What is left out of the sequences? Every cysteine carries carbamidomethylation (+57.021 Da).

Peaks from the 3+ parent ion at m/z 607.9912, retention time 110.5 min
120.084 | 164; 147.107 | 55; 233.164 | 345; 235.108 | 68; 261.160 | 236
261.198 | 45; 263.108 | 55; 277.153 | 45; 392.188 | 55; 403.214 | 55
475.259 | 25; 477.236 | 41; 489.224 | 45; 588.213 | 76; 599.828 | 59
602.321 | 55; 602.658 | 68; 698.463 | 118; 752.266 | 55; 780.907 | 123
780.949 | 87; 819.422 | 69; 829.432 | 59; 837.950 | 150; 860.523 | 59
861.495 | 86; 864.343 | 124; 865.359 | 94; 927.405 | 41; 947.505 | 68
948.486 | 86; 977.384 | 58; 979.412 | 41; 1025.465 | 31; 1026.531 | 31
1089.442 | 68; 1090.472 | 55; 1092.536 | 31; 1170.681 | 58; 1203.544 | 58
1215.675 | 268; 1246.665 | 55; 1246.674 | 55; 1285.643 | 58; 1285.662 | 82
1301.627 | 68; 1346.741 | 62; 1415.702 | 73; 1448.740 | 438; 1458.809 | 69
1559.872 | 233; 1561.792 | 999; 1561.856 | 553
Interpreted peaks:
819.422 → y8
947.505 → y9 +K
1246.665 → y12 +EAV
1458.809 → y14 +LV
1559.872 → y15 +T
837.950 → y16^2 +D
263.108 → b2 +FD
477.236 → b4 +TL
829.432 → b16-H2O^2
235.108 → a2
602.321 → p-NH3^3
120.084 → imm F
602.658 → p-NH3^3 M+1
Peptide call: FDTLVEAVKDATNTGIK (0.90)
Molecular formula: C80H132N20O28
Calculated monoisotopic mass: 1820.9520 Da
Mass error: -0.1 ppm
Share of listed intensity explained: 19%
Taxon: Fasciola hepatica
Neutral mass: 1820.952 Da
Residues whose order the peaks leave open: E6-V8, D10-K17

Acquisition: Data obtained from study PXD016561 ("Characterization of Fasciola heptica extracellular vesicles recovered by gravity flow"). Species: Fasciola hepatica. Sample conditions: material: extracellular vesicles from excretory-secretory products; time: adult stage, 5 h culture; extract: gravity flow dialysis isolation. Enzyme: trypsin.